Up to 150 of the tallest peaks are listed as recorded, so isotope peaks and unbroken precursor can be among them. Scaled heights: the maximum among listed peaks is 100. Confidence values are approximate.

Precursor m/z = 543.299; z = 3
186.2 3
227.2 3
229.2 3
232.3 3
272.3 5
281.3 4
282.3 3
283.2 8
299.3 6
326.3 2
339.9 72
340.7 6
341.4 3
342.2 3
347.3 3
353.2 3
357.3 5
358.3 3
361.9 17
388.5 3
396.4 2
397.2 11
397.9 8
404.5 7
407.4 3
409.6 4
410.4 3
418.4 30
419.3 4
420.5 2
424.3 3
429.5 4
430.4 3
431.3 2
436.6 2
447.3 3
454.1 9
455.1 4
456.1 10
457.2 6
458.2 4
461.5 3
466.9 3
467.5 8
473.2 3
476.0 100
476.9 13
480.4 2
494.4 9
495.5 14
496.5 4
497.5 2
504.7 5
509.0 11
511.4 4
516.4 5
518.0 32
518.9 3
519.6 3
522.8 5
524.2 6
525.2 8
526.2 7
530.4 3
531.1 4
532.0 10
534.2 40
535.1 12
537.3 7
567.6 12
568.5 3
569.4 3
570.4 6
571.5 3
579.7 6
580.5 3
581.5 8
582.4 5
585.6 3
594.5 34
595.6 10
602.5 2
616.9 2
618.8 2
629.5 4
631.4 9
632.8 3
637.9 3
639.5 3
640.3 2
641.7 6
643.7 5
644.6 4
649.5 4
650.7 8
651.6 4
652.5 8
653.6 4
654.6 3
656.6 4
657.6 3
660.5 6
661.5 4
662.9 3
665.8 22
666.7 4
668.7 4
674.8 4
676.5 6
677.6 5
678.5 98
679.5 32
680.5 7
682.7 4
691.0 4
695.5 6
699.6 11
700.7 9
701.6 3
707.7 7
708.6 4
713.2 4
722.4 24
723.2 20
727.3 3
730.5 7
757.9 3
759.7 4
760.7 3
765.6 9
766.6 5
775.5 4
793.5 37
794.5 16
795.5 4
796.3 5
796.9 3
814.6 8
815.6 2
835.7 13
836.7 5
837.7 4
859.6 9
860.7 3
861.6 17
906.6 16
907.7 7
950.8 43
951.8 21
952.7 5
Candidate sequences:
#1 GKLPVVQIDPSFDGR | 99%
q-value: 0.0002
Explained peaks: b2+ 186.2, y2+ 232.3, y6++ 339.9, y3+ 347.3, b7++ 361.9, b4+ 396.4, y7++ 397.2, b8++ 418.4, y8++ 454.1, b9++ 476.0, y4+ 494.4, b5+ 495.5, b5+ M+1 496.5, y9-H2O++ 509.0, y9++ 518.0, y10++ 567.6, y5+ 581.5, b6+ 594.5, b6+ M+1 595.6, y12++ 665.8, y6+ 678.5, y6+ M+1 679.5, y7+ 793.5, y7+ M+1 794.5, b8+ 835.7, b8+ M+1 836.7, y8+ 906.6, y8+ M+1 907.7, b9+ 950.8, b9+ M+1 951.8

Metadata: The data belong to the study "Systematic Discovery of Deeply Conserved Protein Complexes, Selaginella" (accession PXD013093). Sample: Selaginella moellendorffii. Sample conditions: run type: fraction series; material: green tissue; extract: native protein extract, size exclusion chromatography; fraction: SEC fraction 05. Digestion was done with trypsin. Mass spectrometer: Orbitrap Fusion Lumos. Fragment tolerance: 0.5 m/z.